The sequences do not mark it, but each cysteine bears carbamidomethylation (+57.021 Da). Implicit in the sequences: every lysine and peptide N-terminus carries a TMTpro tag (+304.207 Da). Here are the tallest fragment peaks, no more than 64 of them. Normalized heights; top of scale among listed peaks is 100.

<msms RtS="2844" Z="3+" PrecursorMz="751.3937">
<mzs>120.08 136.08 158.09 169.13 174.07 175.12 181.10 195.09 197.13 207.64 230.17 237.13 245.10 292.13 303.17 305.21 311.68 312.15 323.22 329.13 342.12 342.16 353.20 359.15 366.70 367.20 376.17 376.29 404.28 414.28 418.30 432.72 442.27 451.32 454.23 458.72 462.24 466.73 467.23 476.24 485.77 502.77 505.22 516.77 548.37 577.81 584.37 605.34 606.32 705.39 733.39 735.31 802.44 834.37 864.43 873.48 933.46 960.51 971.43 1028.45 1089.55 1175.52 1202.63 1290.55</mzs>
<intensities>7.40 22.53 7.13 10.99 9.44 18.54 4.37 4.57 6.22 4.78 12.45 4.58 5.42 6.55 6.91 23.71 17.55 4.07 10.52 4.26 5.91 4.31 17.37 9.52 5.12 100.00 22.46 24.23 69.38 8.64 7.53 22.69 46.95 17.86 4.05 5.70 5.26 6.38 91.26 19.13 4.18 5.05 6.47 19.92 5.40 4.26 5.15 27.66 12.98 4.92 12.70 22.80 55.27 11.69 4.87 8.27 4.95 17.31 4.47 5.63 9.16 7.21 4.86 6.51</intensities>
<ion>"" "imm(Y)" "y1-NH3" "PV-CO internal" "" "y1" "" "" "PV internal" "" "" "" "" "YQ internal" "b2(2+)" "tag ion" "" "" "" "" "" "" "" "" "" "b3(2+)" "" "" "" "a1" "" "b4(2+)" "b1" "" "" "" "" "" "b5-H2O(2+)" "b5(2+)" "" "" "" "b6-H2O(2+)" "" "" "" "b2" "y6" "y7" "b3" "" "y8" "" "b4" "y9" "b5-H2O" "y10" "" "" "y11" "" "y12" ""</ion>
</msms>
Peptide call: HYQMSVLESAPVSSTVGR
Posterior probability: 0.99
Could also be: -
Elemental formula: C91[13C]7H159N25[15N]2O31S
Calculated monoisotopic mass: 2251.1592 Da
Precursor error: +0.1 ppm
Intensity explained: 60%
Cleavages seen: 13 of 17
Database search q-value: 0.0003
Source protein: Cadherin-20 (Cdh20, Q5DWV1)
Species: Rattus norvegicus
Precursor neutral mass: 2251.159 Da
Stretches of unproven order: S13-G17

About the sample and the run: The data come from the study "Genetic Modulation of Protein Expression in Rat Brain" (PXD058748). organism=Rattus norvegicus. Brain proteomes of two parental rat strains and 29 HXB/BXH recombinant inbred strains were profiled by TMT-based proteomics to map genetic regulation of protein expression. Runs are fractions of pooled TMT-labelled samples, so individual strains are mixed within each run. Sample conditions: material: whole brain. The digest was prepared with trypsin. Instrument and fragmentation method: Orbitrap Fusion, HCD.